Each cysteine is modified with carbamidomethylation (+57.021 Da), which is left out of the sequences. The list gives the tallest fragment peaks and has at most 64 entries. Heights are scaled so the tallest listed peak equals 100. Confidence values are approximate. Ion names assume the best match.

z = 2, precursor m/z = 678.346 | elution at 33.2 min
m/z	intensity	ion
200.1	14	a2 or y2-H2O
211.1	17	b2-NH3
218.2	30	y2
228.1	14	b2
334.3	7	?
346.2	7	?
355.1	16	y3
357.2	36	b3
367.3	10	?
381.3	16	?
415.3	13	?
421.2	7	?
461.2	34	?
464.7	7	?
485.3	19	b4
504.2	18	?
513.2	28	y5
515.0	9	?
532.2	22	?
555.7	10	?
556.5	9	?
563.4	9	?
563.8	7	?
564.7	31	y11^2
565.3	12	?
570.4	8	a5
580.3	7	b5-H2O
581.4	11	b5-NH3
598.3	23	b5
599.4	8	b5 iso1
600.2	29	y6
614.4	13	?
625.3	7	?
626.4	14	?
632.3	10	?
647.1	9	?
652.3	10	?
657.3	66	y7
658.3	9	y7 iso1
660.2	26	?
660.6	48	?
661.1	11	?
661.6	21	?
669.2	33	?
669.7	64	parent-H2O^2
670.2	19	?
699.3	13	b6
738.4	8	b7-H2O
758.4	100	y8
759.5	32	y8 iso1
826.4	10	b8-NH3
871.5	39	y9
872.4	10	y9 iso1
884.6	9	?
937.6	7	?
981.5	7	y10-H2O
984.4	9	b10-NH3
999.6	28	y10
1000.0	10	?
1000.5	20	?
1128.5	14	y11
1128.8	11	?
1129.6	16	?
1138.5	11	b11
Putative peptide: NLEQLTGSSAHAK (prob. 99%)
Modified residues: none | Elemental formula: C56H94N18O21 | Calculated monoisotopic mass: 1354.6841 Da | Explained intensity: 59% | Bonds covered: 9 of 12 | Neutral mass: 1354.677 Da

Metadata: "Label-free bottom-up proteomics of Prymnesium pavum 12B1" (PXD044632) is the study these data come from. The sample was taken from Prymnesium parvum. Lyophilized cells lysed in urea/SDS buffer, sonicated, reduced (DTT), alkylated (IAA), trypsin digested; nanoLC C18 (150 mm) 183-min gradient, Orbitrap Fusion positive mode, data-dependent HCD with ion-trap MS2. Recorded for this sample: strain: 12B1; material: lyophilized cell pellet; extract: tryptic peptides (urea/SDS lysate). The enzyme used for digestion was trypsin. Acquisition: CID on Orbitrap Fusion. Low-resolution MS/MS; allow 0.5 m/z on fragment masses.